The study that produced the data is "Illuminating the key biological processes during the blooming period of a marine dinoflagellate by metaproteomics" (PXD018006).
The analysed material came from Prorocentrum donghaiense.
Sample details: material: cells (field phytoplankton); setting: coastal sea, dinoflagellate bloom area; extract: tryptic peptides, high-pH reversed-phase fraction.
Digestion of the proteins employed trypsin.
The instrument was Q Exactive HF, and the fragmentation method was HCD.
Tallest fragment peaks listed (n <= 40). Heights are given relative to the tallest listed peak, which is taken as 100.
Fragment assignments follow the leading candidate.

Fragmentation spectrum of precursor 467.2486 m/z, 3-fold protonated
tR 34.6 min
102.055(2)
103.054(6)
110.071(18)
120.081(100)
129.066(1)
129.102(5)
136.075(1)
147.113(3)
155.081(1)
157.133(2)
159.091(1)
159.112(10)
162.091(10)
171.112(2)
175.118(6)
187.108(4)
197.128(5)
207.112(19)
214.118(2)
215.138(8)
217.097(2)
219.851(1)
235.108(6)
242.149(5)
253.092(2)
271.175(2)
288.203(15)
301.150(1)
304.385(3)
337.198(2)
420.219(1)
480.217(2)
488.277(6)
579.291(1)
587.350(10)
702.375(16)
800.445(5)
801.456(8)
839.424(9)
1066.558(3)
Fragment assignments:
immonium E 102.055
immonium H 110.071
immonium F 120.081
int. SV-CO 159.112
int. GL 171.112
y1 175.118
int. SV 187.108
a2 207.112
int. VGG 214.118
b2-H2O 217.097
b2 235.108
int. HD 253.092
y2-NH3 271.175
y2 288.203
int. SVGG 301.150
y7++ 420.219
y4 488.277
y5 587.350
y6 702.375
y7 839.424
y10 1066.558
Best hit: FSVGGLHDVAEIR
Estimated confidence: near certain
Modified residues: none
Molecular formula: C62H98N18O19
Precursor error: -1.1 ppm
Bonds covered: 8 of 12
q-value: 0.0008
Protein match: Lon proteolytic domain-containing protein (PCOR1329_LOCUS40397, A0ABN9TM32)